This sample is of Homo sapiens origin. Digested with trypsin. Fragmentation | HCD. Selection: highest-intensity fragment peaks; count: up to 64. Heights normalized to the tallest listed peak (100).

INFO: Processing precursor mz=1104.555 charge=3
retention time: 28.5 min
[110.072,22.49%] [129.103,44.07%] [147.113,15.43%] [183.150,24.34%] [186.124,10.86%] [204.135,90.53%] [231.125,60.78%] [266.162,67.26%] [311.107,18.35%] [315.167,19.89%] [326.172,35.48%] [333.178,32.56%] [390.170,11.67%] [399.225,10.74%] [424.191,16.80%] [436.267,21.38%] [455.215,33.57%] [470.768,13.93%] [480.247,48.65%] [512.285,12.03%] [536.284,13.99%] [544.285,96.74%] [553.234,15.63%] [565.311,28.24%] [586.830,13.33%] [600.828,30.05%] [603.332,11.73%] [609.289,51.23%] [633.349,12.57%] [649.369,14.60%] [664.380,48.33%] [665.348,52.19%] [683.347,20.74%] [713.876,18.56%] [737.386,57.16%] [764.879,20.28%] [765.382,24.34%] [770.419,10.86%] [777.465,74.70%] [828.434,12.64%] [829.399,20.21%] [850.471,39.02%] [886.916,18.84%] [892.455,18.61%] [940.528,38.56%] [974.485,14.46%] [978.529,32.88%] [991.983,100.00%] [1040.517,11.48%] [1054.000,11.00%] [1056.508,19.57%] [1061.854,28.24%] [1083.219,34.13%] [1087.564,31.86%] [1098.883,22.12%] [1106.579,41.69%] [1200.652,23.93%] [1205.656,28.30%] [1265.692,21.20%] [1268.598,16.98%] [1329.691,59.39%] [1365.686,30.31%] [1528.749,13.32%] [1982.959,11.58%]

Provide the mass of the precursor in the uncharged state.
3310.643 Da; that is (m/z − 1.00728) times 3.

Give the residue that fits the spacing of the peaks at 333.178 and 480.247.
That is a gap of 147.069, so it matches phenylalanine (F) (residue mass 147.068).

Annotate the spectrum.
147.113: y(1)+, 204.135: y(2)+, 333.178: y(3)+, 480.247: y(4)+, 609.289: y(5)+, 737.386: y(6)+, 850.471: y(7)+, 978.529: y(8)+, 1106.579: y(9)+, 1205.656: y(10)+, 603.332: y(10)++, 1365.686: y(11)+, 683.347: y(11)++, 1528.749: y(12)+, 764.879: y(12)++, 829.399: y(13)++, 886.916: y(14)++, 1982.959: y(16)+, 991.983: y(16)++, 1056.508: y(17)++, 1061.854: y(26)+++, 266.162: b(2)+, 436.267: b(4)+, 565.311: b(5)+, 664.380: b(6)+, 777.465: b(7)+, 940.528: b(8)+, 470.768: b(8)++, 1087.564: b(9)+, 544.285: b(9)++, 1200.652: b(10)+, 600.828: b(10)++, 1329.691: b(11)+, 665.348: b(11)++, 713.876: b(12)++, 770.419: b(13)++, 892.455: b(15)++, 1054.000: b(17)++, 129.103: y(1)-H2O+, 186.124: y(2)-H2O+, 315.167: y(3)-H2O+, 1265.692: b(11)-CH4SO+, 1083.219: p-CH4SO+++, 1098.883: p-NH3+++, 311.107: int. YM[Oxidation], 326.172: int. PID, 390.170: int. M[Oxidation]IE, 399.225: int. GLEV, 424.191: int. IYM[Oxidation], 455.215: int. EPID, 553.234: int. YM[Oxidation]IE, 110.072: imm(H), 765.382: y(12)++ isotope

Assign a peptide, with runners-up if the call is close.
KHGLEVIYM[Oxidation]IEPIDEYC[Carbamidomethyl]VQQLKEFEGK (confidence 99%)